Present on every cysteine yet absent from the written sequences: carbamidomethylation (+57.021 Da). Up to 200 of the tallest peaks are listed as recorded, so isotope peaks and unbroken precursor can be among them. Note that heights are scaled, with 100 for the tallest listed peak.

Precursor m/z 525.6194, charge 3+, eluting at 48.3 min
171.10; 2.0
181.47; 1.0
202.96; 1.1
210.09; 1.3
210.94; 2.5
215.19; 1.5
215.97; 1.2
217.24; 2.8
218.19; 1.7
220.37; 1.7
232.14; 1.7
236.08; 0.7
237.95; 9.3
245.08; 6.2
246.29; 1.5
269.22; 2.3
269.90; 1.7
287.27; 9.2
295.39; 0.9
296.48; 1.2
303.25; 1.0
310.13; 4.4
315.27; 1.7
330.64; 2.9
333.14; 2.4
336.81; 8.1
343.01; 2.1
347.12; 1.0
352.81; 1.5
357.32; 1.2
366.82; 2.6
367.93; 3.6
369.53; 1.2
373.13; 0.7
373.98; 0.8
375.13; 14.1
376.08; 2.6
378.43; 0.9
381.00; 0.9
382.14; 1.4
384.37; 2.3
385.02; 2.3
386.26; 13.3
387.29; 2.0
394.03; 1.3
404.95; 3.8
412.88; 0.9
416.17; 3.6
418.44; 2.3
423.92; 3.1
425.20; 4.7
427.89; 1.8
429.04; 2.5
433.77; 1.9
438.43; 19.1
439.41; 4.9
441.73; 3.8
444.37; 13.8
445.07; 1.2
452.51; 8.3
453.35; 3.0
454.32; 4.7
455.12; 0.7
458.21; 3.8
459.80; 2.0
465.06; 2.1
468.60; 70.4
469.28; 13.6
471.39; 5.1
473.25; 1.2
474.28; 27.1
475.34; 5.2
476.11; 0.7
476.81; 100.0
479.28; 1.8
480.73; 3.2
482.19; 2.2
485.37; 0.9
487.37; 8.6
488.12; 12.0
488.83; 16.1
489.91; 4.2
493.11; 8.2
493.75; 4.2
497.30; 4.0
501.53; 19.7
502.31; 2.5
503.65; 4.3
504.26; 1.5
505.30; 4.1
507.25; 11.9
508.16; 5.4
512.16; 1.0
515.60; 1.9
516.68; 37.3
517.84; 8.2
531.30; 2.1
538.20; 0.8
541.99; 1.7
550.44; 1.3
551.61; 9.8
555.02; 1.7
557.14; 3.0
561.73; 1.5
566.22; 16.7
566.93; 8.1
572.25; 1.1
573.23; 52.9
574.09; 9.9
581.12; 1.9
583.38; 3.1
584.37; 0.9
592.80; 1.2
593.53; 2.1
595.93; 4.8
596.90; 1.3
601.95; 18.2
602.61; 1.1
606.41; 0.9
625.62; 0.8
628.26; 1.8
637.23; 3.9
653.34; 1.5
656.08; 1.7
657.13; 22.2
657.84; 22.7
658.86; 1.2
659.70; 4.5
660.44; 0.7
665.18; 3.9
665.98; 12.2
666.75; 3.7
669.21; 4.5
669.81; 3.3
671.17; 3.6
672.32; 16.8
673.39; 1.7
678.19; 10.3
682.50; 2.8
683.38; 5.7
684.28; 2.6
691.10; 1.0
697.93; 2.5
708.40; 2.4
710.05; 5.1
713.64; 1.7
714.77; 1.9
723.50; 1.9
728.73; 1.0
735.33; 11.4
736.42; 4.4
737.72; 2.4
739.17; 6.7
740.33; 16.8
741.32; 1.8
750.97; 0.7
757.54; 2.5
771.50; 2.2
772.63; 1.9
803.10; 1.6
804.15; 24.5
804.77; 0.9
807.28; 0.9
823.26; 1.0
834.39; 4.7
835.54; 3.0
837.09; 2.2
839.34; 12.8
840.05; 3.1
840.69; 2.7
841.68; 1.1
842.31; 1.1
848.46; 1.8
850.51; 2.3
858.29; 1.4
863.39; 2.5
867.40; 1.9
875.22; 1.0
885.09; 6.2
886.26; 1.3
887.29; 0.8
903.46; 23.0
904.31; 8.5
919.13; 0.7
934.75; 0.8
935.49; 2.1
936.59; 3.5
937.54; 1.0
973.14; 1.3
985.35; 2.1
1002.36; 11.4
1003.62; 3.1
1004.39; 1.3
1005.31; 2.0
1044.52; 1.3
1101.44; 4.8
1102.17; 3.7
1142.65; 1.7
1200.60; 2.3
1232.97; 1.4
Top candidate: FPQASASDVVVVHGR[Label:13C(6)]
Conf.: confident
Chemical formula: C63[13C]6H109N21O21; Precursor mass error: +3.5 ppm; Explained intensity: 40%; Backbone bonds with an ion: 12 of 14; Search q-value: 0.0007; Protein: 3-ketoacyl-CoA thiolase A, peroxisomal (Acaa1a, Q921H8); Organism: Mus musculus
Matched peaks: 237.95: y2+ | 375.13: y3+ | 474.28: y4+ | 573.23: y5+ | 287.27: y5++ | 672.32: y6+ | 771.50: y7+ | 386.26: y7++ | 487.37: y9++ | 566.22: y11++ | 601.95: y12++ | 665.98: y13++ | 476.81: y14+++ | 245.08: b2+ | 531.30: b5+ | 804.15: b8+ | 903.46: b9+ | 452.51: b9++ | 1002.36: b10+ | 501.53: b10++ | 1101.44: b11+ | 551.61: b11++ | 1200.60: b12+ | 376.08: y3+ iso1 | 475.34: y4+ iso1 | 574.09: y5+ iso1 | 673.39: y6+ iso1 | 904.31: b9+ iso1

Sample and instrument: The sample is from Mus musculus. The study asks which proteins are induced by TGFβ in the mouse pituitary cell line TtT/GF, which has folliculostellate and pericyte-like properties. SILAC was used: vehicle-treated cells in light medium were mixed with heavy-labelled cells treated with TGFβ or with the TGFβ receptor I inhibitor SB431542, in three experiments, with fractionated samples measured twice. Experimental condition: strain: TtT/GF; material: cultured cells; silac mix: vehicle (light) and SB431542 TGFβ receptor I inhibitor (heavy); fraction: fraction 14. Proteins were cut into peptides with trypsin. Spectra were acquired on LTQ Orbitrap. Fragment tolerance: 0.5 m/z.